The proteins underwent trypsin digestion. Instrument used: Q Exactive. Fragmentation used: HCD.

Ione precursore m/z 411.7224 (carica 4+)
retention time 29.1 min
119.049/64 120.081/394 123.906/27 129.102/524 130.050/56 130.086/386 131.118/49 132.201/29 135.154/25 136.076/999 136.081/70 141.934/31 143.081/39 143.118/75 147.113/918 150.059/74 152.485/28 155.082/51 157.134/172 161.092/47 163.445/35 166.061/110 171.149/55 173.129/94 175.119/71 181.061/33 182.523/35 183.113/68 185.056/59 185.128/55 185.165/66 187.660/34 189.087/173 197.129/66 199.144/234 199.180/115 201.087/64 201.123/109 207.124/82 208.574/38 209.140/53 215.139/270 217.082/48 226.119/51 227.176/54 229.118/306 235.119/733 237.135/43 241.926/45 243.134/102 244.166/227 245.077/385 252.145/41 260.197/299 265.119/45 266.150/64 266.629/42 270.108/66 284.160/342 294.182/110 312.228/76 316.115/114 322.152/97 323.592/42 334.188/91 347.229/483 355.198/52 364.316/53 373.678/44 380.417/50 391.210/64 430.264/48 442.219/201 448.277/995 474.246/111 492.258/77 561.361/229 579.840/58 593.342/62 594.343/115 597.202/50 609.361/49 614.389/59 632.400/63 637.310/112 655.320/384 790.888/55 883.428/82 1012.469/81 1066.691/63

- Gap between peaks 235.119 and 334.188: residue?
  A gap of 99.069 fits valine (V), residue mass 99.068.

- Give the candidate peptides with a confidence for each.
  PHVGTYLDEAITSIK
Probability correct: 99%

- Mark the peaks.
  y(1)-H2O (129.102) | y(1)-NH3 (130.086) | immonium Y (136.076) | y(1) (147.113) | internal-AI-CO (157.134) | internal-TS-CO (161.092) | internal-SI-CO (173.129) | internal-SI-H2O (183.113) | internal-AI (185.128) | internal-TS (189.087) | internal-IT-H2O (197.129) | internal-EA (201.087) | internal-SI (201.123) | a(2) (207.124) | internal-HV-CO (209.140) | internal-IT (215.139) | internal-DE-CO (217.082) | internal-LD (229.118) | b(2) (235.119) | internal-HV (237.135) | internal-DE (245.077) | y(2) (260.197) | internal-TY (265.119) | internal-DEA (316.115) | b(3) (334.188) | y(3) (347.229) | b(4) (391.210) | y(4)-H2O (430.264) | b(8)(2+) (442.219) | y(4) (448.277) | b(5)-H2O (474.246) | b(5) (492.258) | y(5) (561.361) | y(6)-H2O (614.389) | y(6) (632.400) | b(6)-H2O (637.310) | b(6) (655.320) | b(8) (883.428) | b(9) (1012.469)

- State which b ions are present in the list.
  b2, b3, b4, b5, b6, b8 and b9.

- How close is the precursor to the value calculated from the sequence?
  Taking 411.7214 as the calculated m/z, the error equals +2.3 ppm.

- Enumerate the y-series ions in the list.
  y1, y2, y3, y4, y5 and y6.

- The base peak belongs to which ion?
  Peak at m/z 136.076, assigned immonium Y: the immonium ion of tyrosine.